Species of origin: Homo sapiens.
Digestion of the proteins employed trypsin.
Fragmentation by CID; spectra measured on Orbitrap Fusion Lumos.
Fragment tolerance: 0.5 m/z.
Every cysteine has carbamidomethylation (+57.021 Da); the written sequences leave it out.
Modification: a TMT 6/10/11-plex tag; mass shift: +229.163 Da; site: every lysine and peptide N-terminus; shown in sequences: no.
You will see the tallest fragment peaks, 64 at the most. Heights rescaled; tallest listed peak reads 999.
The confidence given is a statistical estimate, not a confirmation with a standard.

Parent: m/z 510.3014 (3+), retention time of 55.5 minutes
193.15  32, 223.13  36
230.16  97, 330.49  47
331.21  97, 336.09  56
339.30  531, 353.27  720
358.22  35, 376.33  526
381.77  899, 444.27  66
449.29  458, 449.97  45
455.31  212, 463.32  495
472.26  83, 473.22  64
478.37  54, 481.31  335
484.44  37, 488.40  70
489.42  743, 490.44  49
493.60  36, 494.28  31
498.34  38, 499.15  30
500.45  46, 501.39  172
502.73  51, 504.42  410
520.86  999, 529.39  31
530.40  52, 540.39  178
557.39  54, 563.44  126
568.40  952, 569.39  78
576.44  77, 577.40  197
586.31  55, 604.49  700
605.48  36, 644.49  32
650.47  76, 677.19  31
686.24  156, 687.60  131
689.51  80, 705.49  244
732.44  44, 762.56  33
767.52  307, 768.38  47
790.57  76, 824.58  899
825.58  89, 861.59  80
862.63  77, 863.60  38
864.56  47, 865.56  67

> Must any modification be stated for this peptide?
No reportable modification.

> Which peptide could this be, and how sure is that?
PQIHGYDLK - 0.99

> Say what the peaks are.
b4²⁺: 353.27
y1: 376.33
b5²⁺: 381.77
b2: 455.31
b6²⁺: 463.32
y6-H2O²⁺ or y2-NH3: 472.26
y6²⁺: 481.31
y2: 489.42
y2 iso1: 490.44
parent-H2O³⁺: 504.42
b7²⁺: 520.86
a3: 540.39
b3: 568.40
b3 iso1: 569.39
b8²⁺: 577.40
y3: 604.49
y3 iso1: 605.48
b4: 705.49
b5: 762.56
y4: 767.52
y4 iso1: 768.38
y5: 824.58
y5 iso1: 825.58

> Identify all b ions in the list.
b2, b3, b4, b5, b6, b7 and b8.

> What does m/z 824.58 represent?
m/z 824.58 is y5: the last 5 residues (GYDLK), charge 1+.